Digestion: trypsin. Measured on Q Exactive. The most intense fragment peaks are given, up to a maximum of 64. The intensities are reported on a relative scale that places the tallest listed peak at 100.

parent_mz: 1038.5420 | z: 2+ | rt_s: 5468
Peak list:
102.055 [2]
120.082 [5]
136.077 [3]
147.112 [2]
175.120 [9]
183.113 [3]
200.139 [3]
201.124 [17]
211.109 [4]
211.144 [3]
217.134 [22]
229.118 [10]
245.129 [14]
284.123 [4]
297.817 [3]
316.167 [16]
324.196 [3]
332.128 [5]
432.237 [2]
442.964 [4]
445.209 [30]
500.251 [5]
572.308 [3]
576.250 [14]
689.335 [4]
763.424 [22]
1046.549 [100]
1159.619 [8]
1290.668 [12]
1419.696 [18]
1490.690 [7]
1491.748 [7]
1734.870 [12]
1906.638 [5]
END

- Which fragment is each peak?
  102.06 -> a1; 120.08 -> F immonium; 175.12 -> y1; 201.12 -> a2; 211.11 -> b2-H2O; 211.14 -> internal LP; 217.13 -> internal PF-CO; 229.12 -> b2; 245.13 -> internal PF; 284.12 -> internal PAD; 316.17 -> internal PFA; 324.20 -> b3-H2O; 332.13 -> internal AEM; 432.24 -> y3; 445.21 -> internal PFAE; 576.25 -> internal PFAEM; 689.34 -> internal PFAEMI; 763.42 -> y6; 1046.55 -> y9; 1159.62 -> y10; 1290.67 -> y11; 1419.70 -> y12; 1734.87 -> y15

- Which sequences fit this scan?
  EVLPFAEMIPADAFLWAR, probability 99%

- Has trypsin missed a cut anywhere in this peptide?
  None were missed.